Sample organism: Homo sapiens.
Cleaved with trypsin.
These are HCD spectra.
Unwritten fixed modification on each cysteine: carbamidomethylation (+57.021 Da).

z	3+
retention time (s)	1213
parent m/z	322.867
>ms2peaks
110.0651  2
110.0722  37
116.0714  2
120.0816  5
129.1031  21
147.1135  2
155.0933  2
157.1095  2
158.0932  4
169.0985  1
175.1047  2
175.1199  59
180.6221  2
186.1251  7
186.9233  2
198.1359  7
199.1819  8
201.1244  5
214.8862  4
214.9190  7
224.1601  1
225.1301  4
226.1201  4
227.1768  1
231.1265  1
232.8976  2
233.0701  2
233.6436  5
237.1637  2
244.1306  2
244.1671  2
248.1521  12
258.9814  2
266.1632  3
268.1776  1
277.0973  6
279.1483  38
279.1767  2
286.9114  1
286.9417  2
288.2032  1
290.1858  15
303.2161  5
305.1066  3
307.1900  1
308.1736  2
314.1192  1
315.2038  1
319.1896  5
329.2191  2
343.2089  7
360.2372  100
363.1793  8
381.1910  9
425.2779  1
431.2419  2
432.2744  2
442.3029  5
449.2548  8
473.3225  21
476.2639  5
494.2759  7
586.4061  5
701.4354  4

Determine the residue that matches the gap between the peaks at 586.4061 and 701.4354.
Observed difference: 115.0293. Matching residue: aspartate (D). Residue mass: 115.0269.

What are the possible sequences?
HKDLLGKR
Conf.: almost certain
Runners-up: -

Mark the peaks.
110.07,imm H
157.11,y1-H2O
158.09,y1-NH3
175.12,y1
180.62,y3^2+
186.13,int(GK)
199.18,int(LL-CO)
227.18,int(LL)
237.16,y4^2+
244.13,int(KD)
248.15,b2-H2O
266.16,b2
303.22,y2
343.21,y3-NH3
360.24,y3
363.18,b3-H2O
381.19,b3
473.32,y4
476.26,b4-H2O
494.28,b4
586.41,y5
701.44,y6

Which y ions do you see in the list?
y1, y2, y3, y4, y5 and y6.

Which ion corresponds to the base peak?
That's y3 at m/z 360.2372, in other words the last 3 residues (GKR), charge 1+.

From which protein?
Epithelial splicing regulatory protein 1 (ESRP1, Q6NXG1), residues 390 to 397.

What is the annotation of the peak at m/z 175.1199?
The identity of the m/z 175.1199 peak is y1: the last residue (R), charge 1+.